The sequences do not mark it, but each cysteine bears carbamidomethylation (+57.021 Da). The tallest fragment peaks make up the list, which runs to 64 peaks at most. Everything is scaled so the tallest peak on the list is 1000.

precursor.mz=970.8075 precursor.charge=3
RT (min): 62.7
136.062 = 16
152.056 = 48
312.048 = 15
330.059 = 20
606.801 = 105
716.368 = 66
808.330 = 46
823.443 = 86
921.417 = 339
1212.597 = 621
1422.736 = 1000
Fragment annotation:
| m/z | ion |
|---|---|
| 716.368 | y8 |
| 1212.597 | y13 |
| 606.801 | y13++ |
| 1422.736 | y15 |
| 808.330 | b7 |
| 921.417 | b8 |
| 823.443 | b8-H3PO4 |
Candidates, best first:
1. RQS[Phospho]AGDLLPSAGPSAPLPAAEQGPGGTTAR	0.60

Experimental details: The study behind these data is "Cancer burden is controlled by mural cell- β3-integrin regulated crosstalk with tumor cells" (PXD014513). Sampled organism(s): Mus musculus. Protease for the digest: trypsin. For these measurements the instrument was Q Exactive Plus.